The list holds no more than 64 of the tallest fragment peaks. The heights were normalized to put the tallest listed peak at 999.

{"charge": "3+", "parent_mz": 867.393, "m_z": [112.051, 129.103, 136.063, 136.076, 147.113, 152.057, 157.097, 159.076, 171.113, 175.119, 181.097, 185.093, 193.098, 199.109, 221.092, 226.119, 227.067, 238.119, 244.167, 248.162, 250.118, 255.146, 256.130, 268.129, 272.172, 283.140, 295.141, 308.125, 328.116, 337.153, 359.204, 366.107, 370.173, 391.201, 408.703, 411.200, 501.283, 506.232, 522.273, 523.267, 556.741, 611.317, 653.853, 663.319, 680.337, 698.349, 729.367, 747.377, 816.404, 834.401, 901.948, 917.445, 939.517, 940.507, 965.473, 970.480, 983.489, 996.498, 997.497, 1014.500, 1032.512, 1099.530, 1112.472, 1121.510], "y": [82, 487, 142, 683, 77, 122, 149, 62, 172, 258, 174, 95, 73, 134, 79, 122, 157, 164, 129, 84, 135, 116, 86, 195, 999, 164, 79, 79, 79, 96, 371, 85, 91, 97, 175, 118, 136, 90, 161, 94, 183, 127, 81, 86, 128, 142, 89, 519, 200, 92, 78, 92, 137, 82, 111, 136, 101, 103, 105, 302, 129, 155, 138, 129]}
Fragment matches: 175.119 y1, 272.172 y2, 359.204 y3, 522.273 y4, 747.377 y6, 1112.472 y9, 556.741 y9²⁺, 185.093 b2, 370.173 b4, 611.317 b6, 698.349 b7, 983.489 b10, 255.146 y2-NH3, 729.367 y6-H2O, 816.404 y7-H3PO4, 408.703 y7-H3PO4²⁺, 917.445 y8-H3PO4, 1014.500 y9-H3PO4, 680.337 b7-H2O, 965.473 b10-H2O, 157.097 a2, 159.076 internal TG, 171.113 internal PT-CO, 181.097 internal PT-H2O, 193.098 internal GY-CO, 199.109 internal PT, 221.092 internal GY, 226.119 internal PQ, 238.119 internal PTG-H2O, 256.130 internal PTG, 283.140 internal PGQ, 308.125 internal GYS, 366.107 internal PTS(+79.97), 411.200 internal PGQQ, 506.232 internal PTGYS, 136.076 Imm-Y
Peptide: SPGQQLSPTSPTGYSPTS(+79.97)PQYSPR
Probability correct: 95%
Modified residues: phosphorylation on S18
Calculated mass: 2599.1592 Da
Intensity explained: 66%
Cleavages seen: 11 of 23
Measured neutral mass: 2599.157 Da
Residues the ladder does not order: S1-P2, G3-Q4, Q5-L6, P8-S10, P11-S15, P16-S18, P19-Q20

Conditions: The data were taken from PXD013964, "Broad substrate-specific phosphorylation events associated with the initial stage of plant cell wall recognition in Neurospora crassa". The material is from Neurospora crassa. Run on Q Exactive.